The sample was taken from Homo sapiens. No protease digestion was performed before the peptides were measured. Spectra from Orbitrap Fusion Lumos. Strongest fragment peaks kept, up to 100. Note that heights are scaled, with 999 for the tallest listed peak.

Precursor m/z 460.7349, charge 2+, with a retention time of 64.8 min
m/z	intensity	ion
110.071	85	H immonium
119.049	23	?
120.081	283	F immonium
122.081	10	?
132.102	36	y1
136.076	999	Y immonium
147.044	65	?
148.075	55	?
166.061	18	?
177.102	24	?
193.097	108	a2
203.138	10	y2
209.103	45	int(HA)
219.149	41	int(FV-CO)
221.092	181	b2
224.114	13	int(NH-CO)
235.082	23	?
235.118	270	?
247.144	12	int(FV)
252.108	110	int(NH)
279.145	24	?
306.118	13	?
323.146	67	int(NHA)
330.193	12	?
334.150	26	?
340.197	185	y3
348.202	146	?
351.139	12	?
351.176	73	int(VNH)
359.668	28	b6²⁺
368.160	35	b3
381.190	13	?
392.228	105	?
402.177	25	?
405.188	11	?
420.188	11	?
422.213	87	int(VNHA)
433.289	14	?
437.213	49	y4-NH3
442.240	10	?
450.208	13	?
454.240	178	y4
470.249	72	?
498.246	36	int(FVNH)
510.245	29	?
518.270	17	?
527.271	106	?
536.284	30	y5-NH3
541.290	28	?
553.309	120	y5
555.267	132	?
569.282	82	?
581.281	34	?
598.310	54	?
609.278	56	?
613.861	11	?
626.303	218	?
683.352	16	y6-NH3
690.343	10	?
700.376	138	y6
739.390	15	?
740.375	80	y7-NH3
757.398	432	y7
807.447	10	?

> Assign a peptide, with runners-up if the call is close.
* YGFVNHAL 0.99

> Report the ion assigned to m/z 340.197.
The ion at m/z 340.197 is y3, corresponding to the last 3 residues (HAL), charge 1+.

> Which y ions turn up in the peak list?
y1, y2, y3, y4, y5, y6 and y7.